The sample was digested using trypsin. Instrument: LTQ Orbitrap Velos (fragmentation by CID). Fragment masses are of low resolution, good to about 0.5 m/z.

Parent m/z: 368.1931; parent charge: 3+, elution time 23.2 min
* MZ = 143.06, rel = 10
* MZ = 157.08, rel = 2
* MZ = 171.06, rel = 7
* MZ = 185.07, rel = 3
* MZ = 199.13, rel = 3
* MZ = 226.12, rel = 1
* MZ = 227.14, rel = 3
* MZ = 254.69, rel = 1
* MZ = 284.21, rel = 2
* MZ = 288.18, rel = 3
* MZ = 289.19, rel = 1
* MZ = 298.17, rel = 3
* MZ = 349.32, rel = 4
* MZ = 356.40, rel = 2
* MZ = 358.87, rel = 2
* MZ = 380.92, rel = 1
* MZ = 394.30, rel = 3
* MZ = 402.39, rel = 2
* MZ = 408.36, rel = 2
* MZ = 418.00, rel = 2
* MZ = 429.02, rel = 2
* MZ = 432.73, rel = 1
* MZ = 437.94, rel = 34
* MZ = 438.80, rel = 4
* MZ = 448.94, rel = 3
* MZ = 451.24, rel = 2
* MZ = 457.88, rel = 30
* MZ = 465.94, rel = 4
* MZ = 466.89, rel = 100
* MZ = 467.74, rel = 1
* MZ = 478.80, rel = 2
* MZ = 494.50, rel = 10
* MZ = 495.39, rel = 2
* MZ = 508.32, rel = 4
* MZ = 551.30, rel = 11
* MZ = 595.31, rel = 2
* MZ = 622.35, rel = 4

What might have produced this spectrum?
GLEHASGYIR
Estimated probability: 99%

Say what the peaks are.
466.89: y8++
457.88: y8-H2O++
143.06: a2
171.06: b2
288.18: y2
402.39: y7++
408.36: b8++

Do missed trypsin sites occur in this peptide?
No site was missed.

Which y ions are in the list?
y2, y7 and y8.

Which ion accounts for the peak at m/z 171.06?
The peak at m/z 171.06 is assigned to b2, which represents the first 2 residues (GL), charge 1+.

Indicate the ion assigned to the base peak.
The peak at m/z 466.89 is assigned to y8++, which represents the last 8 residues (EHASGYIR), charge 2+.